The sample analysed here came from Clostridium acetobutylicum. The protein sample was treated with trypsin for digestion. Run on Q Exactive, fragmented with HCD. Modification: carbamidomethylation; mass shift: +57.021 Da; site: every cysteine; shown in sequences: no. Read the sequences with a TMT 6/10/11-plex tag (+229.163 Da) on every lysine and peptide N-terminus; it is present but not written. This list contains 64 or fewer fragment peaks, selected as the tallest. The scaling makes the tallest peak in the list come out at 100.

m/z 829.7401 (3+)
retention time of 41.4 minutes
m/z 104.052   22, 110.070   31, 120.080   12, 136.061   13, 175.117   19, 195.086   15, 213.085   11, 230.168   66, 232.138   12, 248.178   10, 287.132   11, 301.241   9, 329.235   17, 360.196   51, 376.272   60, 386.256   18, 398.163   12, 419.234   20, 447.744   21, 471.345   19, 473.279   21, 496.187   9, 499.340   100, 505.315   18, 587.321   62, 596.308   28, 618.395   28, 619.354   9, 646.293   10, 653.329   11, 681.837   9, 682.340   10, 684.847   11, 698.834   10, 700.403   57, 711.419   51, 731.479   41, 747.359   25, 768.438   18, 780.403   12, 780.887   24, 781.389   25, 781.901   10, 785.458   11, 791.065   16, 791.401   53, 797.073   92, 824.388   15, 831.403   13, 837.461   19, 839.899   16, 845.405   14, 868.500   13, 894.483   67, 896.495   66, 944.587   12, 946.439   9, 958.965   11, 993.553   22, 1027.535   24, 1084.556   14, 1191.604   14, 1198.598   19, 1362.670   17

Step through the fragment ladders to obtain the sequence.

The uncharged mass of the precursor at m/z 829.7401 (3+) is 2486.198 Da.

We read the y series from the C-terminus, starting from water plus a proton (19.018):
y1 175.117: +156.099 = R
y2 232.138: +57.021 = G
y 360.196: +128.058 = a mass that would fit Q, or A + G
y 473.279: +113.083 = L/I
y 587.321: +114.042 = N
y 700.403: +113.082 = L/I
y 837.461: +137.058 = H
y 894.483: +57.022 = G
y 993.553: +99.070 = V
Delta (MH+ - last y): 1493.65 = a gap, not read here

For the b series, read from the N-terminus and start from a proton (1.007):
b1 329.235: +328.228 = V with the terminal +229.16
b2 386.256: +57.021 = G
b3 499.340: +113.084 = L/I
b5 711.419: +212.079 = a mass that would fit D + P
b6 768.438: +57.019 = G
b7 896.495: +128.057 = Q
b8 1027.535: +131.040 = M
b9 1084.556: +57.021 = G
b10 1198.598: +114.042 = N

Joining the ladders at b 1198.598 and y 993.553: 296.06 = a gap, not read here

Together the steps give VGL{212.079}GQMGN{296.06}VGHLNL{128.058}GR, with each open stretch written as its mass. L is written for L/I.

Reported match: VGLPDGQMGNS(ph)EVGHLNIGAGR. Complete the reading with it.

Gap 212.079 -> PD (212.080)
Gap 296.06 -> S(ph)E (296.041)
Gap 128.058 -> GA (128.059)
The whole peptide comes to 2486.194 Da, against 2486.198 measured.

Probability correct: 99%
Assignments: 104.052 imm M, 110.070 imm H, 175.117 y1, 195.086 GH internal, 213.085 PD internal, 230.168 intact tag, 232.138 y2, 301.241 a1, 329.235 b1, 360.196 y4, 386.256 b2, 398.163 PDGQ internal, 419.234 y8²⁺, 447.744 y9²⁺, 471.345 a3, 473.279 y5, 499.340 b3, 587.321 y6, 596.308 y12-H3PO4²⁺, 653.329 y13-H3PO4²⁺, 681.837 y14-H3PO4²⁺, 682.340 y14-H3PO4²⁺ 13C, 700.403 y7, 711.419 b5, 747.359 y15-H3PO4²⁺, 768.438 b6, 797.073 precursor-H3PO4³⁺, 837.461 y8, 839.899 y17-H3PO4²⁺, 845.405 b15-H3PO4²⁺, 868.500 a7, 894.483 y9, 896.495 b7, 958.965 b17-H3PO4²⁺, 993.553 y10, 1027.535 b8, 1084.556 b9, 1191.604 y12-H3PO4, 1198.598 b10, 1362.670 y14-H3PO4